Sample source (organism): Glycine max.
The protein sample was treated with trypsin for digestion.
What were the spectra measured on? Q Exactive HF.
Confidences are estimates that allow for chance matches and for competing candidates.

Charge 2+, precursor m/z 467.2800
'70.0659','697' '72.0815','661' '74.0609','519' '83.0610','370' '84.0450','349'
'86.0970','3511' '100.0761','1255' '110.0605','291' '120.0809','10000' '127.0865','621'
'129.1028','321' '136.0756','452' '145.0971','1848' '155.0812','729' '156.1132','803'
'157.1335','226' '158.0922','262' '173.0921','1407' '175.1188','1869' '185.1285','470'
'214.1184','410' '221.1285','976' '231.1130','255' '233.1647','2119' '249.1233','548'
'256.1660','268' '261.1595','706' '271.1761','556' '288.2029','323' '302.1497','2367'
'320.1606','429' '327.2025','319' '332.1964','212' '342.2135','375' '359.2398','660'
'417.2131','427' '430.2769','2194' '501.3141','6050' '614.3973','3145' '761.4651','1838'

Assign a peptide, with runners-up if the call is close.
ATFLAAAIR (confident, 99%)

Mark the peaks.
120.08 -> imm F, 501.31 -> y5, 86.10 -> imm L/I, 614.40 -> y6, 302.15 -> b3-H2O, 430.28 -> y4, 233.16 -> int(FL-CO), 175.12 -> y1, 145.10 -> a2, 761.47 -> y7, 173.09 -> b2, 221.13 -> int(TF-CO), 155.08 -> b2-H2O, 261.16 -> int(FL), 359.24 -> y3, 271.18 -> y2-NH3, 249.12 -> int(TF), 74.06 -> imm T, 185.13 -> int(LA), 320.16 -> b3, 214.12 -> int(AAA), 342.21 -> y3-NH3, 288.20 -> y2, 327.20 -> int(LAAA), 256.17 -> int(LAA), 158.09 -> y1-NH3, 231.11 -> int(TF-H2O), 157.13 -> int(LA-CO), 332.20 -> int(FLA)

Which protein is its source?
Thylakoid lumenal 29 kDa protein, chloroplastic (C6TBZ8), residues 191 to 199; the same sequence is also encoded elsewhere (other genes: 2).